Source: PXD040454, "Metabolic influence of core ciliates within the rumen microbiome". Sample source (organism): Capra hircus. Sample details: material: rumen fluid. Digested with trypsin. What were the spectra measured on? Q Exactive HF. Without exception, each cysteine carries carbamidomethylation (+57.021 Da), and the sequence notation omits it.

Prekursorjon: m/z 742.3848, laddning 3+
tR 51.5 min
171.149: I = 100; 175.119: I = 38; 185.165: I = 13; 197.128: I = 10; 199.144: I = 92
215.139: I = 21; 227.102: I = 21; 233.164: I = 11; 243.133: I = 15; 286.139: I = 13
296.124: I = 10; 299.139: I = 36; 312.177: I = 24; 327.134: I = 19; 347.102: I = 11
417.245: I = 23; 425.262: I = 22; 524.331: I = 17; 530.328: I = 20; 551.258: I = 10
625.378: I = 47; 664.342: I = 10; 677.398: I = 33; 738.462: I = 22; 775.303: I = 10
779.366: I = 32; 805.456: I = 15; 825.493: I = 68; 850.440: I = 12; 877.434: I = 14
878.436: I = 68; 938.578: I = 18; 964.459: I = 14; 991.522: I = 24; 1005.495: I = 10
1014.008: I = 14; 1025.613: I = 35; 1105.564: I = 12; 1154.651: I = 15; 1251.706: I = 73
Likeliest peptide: VVVGECTN(deam)NPESISLTVLHR
Estimated confidence: weak, 45%
Other contenders: VVVGECTNN(deam)PESISLTVLHR (very weak, 25%); VVVGECTNNPESISLTVLHR with an M+1 precursor (very weak, 25%)
Fragment annotation under the best match:
171.149: I = 100 a2; 175.119: I = 38 y1; 185.165: I = 13 unknown; 197.128: I = 10 internal-LT-H2O; 199.144: I = 92 b2
215.139: I = 21 internal-LT; 227.102: I = 21 internal-PE; 233.164: I = 11 unknown; 243.133: I = 15 unknown; 286.139: I = 13 internal-VGE
296.124: I = 10 unknown; 299.139: I = 36 unknown; 312.177: I = 24 y2; 327.134: I = 19 unknown; 347.102: I = 11 internal-GEC
417.245: I = 23 unknown; 425.262: I = 22 y3; 524.331: I = 17 y4; 530.328: I = 20 unknown; 551.258: I = 10 unknown
625.378: I = 47 y5; 664.342: I = 10 unknown; 677.398: I = 33 unknown; 738.462: I = 22 y6; 775.303: I = 10 unknown
779.366: I = 32 unknown; 805.456: I = 15 unknown; 825.493: I = 68 y7; 850.440: I = 12 unknown; 877.434: I = 14 unknown
878.436: I = 68 unknown; 938.578: I = 18 y8; 964.459: I = 14 y17^2; 991.522: I = 24 unknown; 1005.495: I = 10 unknown
1014.008: I = 14 unknown; 1025.613: I = 35 y9; 1105.564: I = 12 unknown; 1154.651: I = 15 y10; 1251.706: I = 73 y11